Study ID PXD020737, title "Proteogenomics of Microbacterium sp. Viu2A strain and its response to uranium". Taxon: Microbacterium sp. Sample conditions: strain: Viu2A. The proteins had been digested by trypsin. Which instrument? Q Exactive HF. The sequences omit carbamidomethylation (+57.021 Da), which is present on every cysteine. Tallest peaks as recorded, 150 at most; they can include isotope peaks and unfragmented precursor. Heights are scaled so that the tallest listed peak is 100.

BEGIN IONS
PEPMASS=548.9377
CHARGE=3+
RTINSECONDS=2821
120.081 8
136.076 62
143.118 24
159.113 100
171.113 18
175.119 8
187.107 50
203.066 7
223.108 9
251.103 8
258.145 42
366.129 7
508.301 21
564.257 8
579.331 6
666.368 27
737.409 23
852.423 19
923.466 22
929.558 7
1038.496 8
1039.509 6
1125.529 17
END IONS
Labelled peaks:
a2 159.113
Y immonium 136.076
b2 187.107
b3 258.145
y6 666.368
internal VA-CO 143.118
y7 737.409
y9 923.466
y4 508.301
y8 852.423
internal VA 171.113
y11 1125.529
internal YS-CO 223.108
y1 175.119
internal YS 251.103
y10 1038.496
internal YSD 366.129
internal SD 203.066
y5 579.331
ID: SVAVYSDADASAPHVR, 99%
Formula: C70H109N21O25 | Calculated monoisotopic mass: 1643.7903 Da | Share of listed intensity explained: 94% | Bonds covered: 11 of 15 | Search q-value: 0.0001 | Precursor neutral mass: 1643.791 Da